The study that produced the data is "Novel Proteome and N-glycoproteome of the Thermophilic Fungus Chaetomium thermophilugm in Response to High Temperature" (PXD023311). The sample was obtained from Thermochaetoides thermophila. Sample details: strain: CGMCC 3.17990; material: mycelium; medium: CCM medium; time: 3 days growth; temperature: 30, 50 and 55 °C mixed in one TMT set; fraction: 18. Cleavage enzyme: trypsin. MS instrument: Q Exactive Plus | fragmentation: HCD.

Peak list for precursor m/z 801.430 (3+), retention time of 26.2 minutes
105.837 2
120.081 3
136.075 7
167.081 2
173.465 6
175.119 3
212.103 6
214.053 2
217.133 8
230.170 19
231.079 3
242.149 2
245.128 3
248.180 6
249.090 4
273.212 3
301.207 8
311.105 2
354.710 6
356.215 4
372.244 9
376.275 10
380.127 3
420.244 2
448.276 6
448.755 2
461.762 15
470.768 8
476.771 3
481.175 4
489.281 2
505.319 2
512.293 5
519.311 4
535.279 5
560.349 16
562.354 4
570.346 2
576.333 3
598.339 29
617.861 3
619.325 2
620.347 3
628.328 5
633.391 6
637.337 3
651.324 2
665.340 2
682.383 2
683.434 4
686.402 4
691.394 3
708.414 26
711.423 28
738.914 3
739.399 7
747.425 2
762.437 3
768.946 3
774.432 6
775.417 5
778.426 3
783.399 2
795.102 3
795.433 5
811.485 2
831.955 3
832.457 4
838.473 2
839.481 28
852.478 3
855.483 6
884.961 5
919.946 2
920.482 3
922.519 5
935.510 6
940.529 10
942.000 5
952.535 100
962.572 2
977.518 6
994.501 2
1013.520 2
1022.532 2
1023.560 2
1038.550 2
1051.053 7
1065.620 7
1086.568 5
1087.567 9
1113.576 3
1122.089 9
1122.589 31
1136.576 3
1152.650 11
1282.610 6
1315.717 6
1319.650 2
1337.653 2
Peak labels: 175.119 [y1 +R], 512.293 [y4 +SHI], 708.414 [y6 +PV], 354.710 [y6^2], 855.483 [y7 +F], 952.535 [y8 +P], 476.771 [y8^2], 1065.620 [y9 +I], 1152.650 [y10 +S], 1315.717 [y11 +Y], 301.207 [b1 +[+229.1629]-A], 372.244 [b2 +A], 598.339 [b4 +PE], 711.423 [b5 +I], 839.481 [b6 +Q], 940.529 [b7 +T], 1087.567 [b8 +M[+15.9949]], 1337.653 [b10 +YS], 691.394 [y6-NH3], 935.510 [y8-NH3], 922.519 [b7-H2O], 1023.560 [b8-CH4SO], 1319.650 [b10-H2O], 273.212 [a1], 570.346 [a4], 811.485 [a6], 217.133 [internal PF-CO], 231.079 [internal TM[+15.9949]-H2O], 242.149 [internal IQ], 245.128 [internal PF], 249.090 [internal TM[+15.9949]], 311.105 [internal M[+15.9949]Y], 665.340 [internal PFPVSH], 120.081 [immonium F], 136.075 [immonium Y], 230.170 [cleaved tag]
ID: [+229.1629]-AAPEIQTM[+15.9949]YSIPFPVSHIR (99%)
Calculated mass: 2401.2667 Da | Share of listed intensity explained: 56% | Bonds covered: 14 of 18 | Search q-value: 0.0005 | Organism: Chaetomium thermophilum | Neutral mass: 2401.268 Da
Likely interfering peptide: [+229.1629]-AFAGYLGEEDK[+229.1629]EAWK[+229.1629], 3+, precursor 801.10. Ions: 376.275 [y1], 448.276 [b2], 519.311 [b3], 562.354 [y2], 576.333 [b4], 633.391 [y3], 739.399 [b5], 762.437 [y4], 852.478 [b6], 1038.550 [b8], 1282.610 [b10]